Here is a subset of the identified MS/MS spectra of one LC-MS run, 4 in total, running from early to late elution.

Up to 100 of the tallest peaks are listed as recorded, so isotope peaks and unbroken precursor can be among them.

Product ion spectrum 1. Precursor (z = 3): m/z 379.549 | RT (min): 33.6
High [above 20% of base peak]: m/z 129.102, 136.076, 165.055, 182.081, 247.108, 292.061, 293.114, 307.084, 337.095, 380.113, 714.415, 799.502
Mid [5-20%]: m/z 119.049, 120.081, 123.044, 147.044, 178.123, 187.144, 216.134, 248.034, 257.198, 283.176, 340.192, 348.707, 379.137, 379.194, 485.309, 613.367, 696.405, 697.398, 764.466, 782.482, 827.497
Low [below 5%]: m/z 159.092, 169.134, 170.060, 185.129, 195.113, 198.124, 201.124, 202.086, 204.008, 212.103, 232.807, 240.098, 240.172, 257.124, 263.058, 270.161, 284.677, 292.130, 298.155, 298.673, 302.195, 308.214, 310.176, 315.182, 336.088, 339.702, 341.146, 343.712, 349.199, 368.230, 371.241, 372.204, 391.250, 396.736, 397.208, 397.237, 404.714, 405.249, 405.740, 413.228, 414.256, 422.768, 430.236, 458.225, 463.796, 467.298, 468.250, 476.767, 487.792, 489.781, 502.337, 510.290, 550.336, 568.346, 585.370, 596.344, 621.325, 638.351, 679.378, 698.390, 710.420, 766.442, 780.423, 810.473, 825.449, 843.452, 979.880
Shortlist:
1. KKVEQTIQY (very high, 99%)
Modified residues: none | Chemical formula: C51H85N13O16 | Taxon: Homo sapiens
Explained peaks:
| m/z | ion |
|---|---|
| 129.102 | b2++ |
| 136.076 | imm. Y |
| 182.081 | y1+ |
| 240.172 | b2-NH3+ |
| 257.198 | b2+ |
| 292.130 | y2-H2O+ |
| 293.114 | y2-NH3+ |
| 298.673 | b5-NH3++ |
| 348.707 | b6-H2O++ |
| 349.199 | b6-NH3++ |
| 405.249 | b7-H2O++ |
| 405.740 | b7-NH3++ |
| 414.256 | b7++ |
| 458.225 | internal VEQT |
| 467.298 | b4-H2O+ |
| 485.309 | b4+ |
| 585.370 | a5+ |
| 596.344 | b5-NH3+ |
| 613.367 | b5+ |
| 696.405 | b6-H2O+ |
| 714.415 | b6+ |
| 799.502 | a7+ |
| 810.473 | b7-NH3+ |
| 827.497 | b7+ |

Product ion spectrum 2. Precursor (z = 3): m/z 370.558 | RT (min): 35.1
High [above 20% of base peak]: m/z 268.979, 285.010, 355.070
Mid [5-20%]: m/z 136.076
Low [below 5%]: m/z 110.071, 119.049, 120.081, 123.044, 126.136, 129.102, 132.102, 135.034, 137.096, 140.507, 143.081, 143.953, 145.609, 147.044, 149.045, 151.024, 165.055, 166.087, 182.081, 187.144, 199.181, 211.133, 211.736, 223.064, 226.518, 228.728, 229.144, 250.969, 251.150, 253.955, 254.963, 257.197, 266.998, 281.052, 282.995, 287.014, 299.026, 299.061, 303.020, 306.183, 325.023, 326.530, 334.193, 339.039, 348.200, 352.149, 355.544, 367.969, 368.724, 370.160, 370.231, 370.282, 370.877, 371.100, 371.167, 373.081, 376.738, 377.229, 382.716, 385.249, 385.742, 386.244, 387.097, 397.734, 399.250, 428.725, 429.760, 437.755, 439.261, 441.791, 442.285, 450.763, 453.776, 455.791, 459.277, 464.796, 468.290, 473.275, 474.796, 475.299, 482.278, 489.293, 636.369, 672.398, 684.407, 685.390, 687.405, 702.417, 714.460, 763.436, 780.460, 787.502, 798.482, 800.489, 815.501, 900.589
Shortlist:
1. KKKTDTLLY (high, 90%)
Modified residues: none | Chemical formula: C51H88N12O15 | Taxon: Homo sapiens
Explained peaks:
| m/z | ion |
|---|---|
| 129.102 | b2++ |
| 136.076 | imm. Y |
| 182.081 | y1+ |
| 257.197 | b2+ |
| 399.250 | b7-H2O++ |
| 455.791 | b8-H2O++ |
| 464.796 | b8++ |
| 482.278 | y8-H2O++ |
| 684.407 | b6-H2O+ |
| 685.390 | b6-NH3+ |
| 702.417 | b6+ |
| 787.502 | a7+ |
| 798.482 | b7-NH3+ |
| 815.501 | b7+ |

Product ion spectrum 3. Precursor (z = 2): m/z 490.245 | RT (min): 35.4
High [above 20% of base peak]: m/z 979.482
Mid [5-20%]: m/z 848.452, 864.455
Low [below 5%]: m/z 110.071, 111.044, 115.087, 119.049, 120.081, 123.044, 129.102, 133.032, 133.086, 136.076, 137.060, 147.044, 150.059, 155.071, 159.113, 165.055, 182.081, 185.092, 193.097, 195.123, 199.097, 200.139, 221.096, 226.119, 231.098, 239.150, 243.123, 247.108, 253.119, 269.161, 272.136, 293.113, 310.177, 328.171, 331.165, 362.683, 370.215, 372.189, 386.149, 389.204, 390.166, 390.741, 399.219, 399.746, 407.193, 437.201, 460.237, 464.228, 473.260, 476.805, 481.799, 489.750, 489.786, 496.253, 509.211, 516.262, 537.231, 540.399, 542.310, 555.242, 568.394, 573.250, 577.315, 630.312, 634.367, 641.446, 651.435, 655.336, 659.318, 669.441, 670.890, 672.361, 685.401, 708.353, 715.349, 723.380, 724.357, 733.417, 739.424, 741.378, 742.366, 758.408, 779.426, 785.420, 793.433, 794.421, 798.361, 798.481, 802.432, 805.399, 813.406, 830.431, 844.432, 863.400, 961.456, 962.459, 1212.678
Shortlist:
1. DRMLRSAM (high, 90%)
Modified residues: none | Chemical formula: C38H70N14O12S2 | Taxon: Homo sapiens
Explained peaks:
| m/z | ion |
|---|---|
| 150.059 | y1+ |
| 221.096 | y2+ |
| 272.136 | b2+ |
| 328.171 | b5-NH3++ |
| 386.149 | b3-NH3+ |
| 464.228 | y4+ |
| 516.262 | b4+ |
| 577.315 | y5+ |
| 655.336 | b5-NH3+ |
| 672.361 | b5+ |
| 708.353 | y6+ |
| 741.378 | b6-H2O+ |
| 742.366 | b6-NH3+ |
| 802.432 | a7+ |
| 813.406 | b7-NH3+ |
| 830.431 | b7+ |
| 864.455 | y7+ |
| 979.482 | precursor+ |

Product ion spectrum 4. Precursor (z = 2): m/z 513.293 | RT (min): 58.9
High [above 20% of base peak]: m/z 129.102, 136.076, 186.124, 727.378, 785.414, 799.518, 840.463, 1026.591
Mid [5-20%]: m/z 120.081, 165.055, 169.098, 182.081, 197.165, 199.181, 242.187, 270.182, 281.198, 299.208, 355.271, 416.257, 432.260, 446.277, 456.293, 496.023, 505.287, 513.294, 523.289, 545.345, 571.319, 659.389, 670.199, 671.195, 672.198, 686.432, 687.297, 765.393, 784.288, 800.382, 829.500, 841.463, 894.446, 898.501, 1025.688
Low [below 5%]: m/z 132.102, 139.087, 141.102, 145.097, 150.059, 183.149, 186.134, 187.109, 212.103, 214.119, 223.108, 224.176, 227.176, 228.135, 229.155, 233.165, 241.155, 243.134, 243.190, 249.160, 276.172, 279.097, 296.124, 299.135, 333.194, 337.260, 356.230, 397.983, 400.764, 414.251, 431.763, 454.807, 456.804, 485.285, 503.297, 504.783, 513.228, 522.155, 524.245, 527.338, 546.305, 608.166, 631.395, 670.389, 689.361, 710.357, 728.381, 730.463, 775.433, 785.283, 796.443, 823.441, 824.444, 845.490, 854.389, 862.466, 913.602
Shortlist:
1. GKLGFKVNY (very high, 99%)
Modified residues: none | Chemical formula: C49H76N12O12 | Taxon: Homo sapiens
Explained peaks:
| m/z | ion |
|---|---|
| 120.081 | imm. F |
| 136.076 | imm. Y |
| 169.098 | b2-NH3+ |
| 182.081 | y1+ |
| 186.124 | b2+ |
| 279.097 | y2-NH3+ |
| 281.198 | b3-H2O+ |
| 296.124 | y2+ |
| 299.208 | b3+ |
| 333.194 | internal GFK |
| 356.230 | b4+ |
| 432.260 | internal GFKV |
| 446.277 | internal KLGF |
| 485.285 | b5-H2O+ |
| 503.297 | b5+ |
| 504.783 | precursor-NH3++ |
| 513.294 | precursor++ |
| 523.289 | y4+ |
| 631.395 | b6+ |
| 710.357 | y6-NH3+ |
| 727.378 | y6+ |
| 728.381 | y6+ M+1 |
| 730.463 | b7+ |
| 823.441 | y7-NH3+ |
| 824.444 | y7-NH3+ M+1 |
| 840.463 | y7+ |
| 841.463 | y7+ M+1 |
Another precursor seems to contribute: KLDVDAPRL (2+, m/z 513.80): y1+ 132.102, b2+ 242.187, y4+ 456.293, y5+ 571.319, y6+ 670.389, y7+ 785.414, y8+ 898.501

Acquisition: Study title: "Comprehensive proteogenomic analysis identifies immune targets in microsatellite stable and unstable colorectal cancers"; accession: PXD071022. The biological source of the sample is Homo sapiens. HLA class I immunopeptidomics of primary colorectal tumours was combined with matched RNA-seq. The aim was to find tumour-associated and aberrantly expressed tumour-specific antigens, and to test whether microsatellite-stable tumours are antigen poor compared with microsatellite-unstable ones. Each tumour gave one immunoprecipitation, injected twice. Frozen tumour tissue was homogenised and lysed in CHAPS. MHC I complexes were immunoprecipitated with W6/32, eluted with acid and peptides desalted on C18 stage tips. Runs used a nanoLC Aurora 25 cm C18 column with a 106 min gradient on an Orbitrap Ascend in DDA mode. Experimental condition: material: primary tumor tissue (colon); clinical group: colorectal adenocarcinoma; extract: HLA class I peptides (W6/32 immunoprecipitation). Protease treatment was omitted before the peptides were measured. Instrument of acquisition: Orbitrap Ascend.